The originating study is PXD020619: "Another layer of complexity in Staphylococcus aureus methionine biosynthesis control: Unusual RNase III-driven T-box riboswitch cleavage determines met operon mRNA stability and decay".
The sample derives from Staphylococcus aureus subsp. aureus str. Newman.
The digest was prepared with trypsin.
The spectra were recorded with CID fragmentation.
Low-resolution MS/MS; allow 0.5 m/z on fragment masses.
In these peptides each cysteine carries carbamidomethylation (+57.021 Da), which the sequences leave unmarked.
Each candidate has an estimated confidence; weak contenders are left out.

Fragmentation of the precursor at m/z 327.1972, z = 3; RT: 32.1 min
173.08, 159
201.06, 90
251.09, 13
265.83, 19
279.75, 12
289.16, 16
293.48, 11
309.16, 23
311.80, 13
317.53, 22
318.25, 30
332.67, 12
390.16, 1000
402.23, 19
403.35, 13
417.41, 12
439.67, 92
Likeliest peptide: TVDVTIR[Label:13C(6)15N(4)]R[Label:13C(6)15N(4)]
Assignment confidence: medium, 65%
Competing matches: none
Observed mass: 978.570 Da
Annotated peaks: {"173.08": "a2+", "201.06": "b2+", "390.16": "y6++", "439.67": "y7++"}